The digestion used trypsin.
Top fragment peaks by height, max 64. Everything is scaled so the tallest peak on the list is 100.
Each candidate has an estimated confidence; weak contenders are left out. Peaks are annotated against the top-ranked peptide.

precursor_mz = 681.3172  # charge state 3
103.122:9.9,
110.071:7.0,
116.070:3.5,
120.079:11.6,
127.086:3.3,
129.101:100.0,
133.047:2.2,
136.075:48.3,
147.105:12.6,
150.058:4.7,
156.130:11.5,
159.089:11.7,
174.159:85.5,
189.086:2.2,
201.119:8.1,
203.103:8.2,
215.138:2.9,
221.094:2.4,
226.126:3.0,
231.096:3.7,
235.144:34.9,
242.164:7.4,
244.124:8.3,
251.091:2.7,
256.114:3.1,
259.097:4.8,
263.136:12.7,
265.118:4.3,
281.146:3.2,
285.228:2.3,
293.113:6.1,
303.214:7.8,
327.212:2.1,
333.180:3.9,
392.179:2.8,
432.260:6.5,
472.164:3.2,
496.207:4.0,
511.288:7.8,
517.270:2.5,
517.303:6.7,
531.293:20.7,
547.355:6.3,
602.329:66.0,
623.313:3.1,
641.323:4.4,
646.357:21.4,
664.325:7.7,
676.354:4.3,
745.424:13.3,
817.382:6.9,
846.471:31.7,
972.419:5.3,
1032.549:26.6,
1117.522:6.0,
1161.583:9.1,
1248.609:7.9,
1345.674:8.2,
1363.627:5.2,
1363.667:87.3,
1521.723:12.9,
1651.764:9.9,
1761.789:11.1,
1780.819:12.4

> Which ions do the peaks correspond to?
| m/z | ion |
|---|---|
| 136.075 | immonium Y |
| 159.089 | immonium W |
| 235.144 | a2 |
| 263.136 | b2 |
| 265.118 | internal YE-CO |
| 293.113 | internal YE |
| 303.214 | y2 |
| 392.179 | b3 |
| 432.260 | y3 |
| 646.357 | y5 |
| 745.424 | y6 |
| 817.382 | y14-NH3(2+) |
| 846.471 | y7 |
| 1032.549 | y8 |
| 1161.583 | y9 |
| 1248.609 | y10 |
| 1363.667 | y11 |
| 1521.723 | y13 |
| 1761.789 | y15-H2O |

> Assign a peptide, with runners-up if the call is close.
* VYEEGTDSEWTVDVEKR (0.99)

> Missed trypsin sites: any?
1 skipped, after K16.

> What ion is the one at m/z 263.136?
Ion: b2. m/z: 263.136. Corresponds to the first 2 residues (VY), charge 1+.

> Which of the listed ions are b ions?
b2 and b3.

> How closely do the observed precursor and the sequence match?
Against the calculated m/z of 681.3165, the error is +1.0 ppm.